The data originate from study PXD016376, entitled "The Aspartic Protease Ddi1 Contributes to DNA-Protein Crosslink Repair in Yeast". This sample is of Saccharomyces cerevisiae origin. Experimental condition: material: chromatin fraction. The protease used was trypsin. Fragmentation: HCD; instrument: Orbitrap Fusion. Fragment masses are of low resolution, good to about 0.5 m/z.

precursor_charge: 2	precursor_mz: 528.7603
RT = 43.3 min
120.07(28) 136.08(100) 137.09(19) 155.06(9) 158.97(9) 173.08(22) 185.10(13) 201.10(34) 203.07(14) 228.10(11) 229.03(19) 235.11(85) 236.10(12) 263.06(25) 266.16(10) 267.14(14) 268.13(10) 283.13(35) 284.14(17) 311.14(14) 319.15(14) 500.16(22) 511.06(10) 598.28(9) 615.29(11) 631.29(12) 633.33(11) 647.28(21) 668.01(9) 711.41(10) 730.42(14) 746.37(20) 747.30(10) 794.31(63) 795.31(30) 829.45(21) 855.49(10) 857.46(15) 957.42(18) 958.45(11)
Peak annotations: 120.07 -> F immonium, 136.08 -> Y immonium, 155.06 -> y1+, 235.11 -> a2+, 263.06 -> b2+, 266.16 -> y2-H2O+, 267.14 -> y2-NH3+, 284.14 -> y2+, 500.16 -> y4+, 647.28 -> y5+, 794.31 -> y6+, 795.31 -> y6+ isotope, 957.42 -> y7+, 958.45 -> y7+ isotope
Suggested sequence: VYFFSEEK[+8.0142]
Conf.: 99%
Lower-ranked matches: n/a
PTMs: a heavy SILAC label on K8
Calculated mass: 1055.5055 Da
Share of listed intensity explained: 54%
Protein's organism: Saccharomyces cerevisiae
Stretches of unproven order: S5-E6